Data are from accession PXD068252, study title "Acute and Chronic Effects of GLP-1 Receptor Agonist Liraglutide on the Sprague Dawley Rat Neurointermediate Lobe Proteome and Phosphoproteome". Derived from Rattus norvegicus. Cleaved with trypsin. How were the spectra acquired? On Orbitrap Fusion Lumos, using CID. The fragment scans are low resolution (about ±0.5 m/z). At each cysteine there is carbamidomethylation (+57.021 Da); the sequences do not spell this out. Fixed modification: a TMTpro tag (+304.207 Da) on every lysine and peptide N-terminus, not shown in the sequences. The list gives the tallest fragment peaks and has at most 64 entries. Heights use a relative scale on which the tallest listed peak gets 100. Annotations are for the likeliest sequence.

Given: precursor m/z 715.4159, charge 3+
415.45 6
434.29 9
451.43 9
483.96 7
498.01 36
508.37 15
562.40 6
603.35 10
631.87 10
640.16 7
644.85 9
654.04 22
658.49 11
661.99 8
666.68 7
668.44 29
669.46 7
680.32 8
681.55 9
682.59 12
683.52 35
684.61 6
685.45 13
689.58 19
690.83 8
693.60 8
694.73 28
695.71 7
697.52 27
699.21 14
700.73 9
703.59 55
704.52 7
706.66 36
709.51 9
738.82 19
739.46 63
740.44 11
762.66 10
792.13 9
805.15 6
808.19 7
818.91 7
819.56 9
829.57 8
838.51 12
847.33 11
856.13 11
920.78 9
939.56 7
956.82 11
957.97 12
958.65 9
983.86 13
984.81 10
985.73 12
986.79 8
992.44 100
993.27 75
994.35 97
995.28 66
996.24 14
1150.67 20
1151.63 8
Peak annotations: 451.43 = y1, 508.37 = y2, 668.44 = y3, 739.46 = y4, 838.51 = y5, 939.56 = y6, 1150.67 = y8, 792.13 = y9++, 856.13 = y10++, 434.29 = b1, 562.40 = b2, 498.01 = b3++, 603.35 = b5++, 654.04 = b6++, 703.59 = b7++, 818.91 = b9++, 709.51 = parent-H2O+++, 669.46 = y3 isotope, 740.44 = y4 isotope, 1151.63 = y8 isotope
Best match: EQKPNTVACGK
Est. probability: 99%
Also possible: none in contention
Modified residues: only the fixed ones
Bond coverage: 9 of 10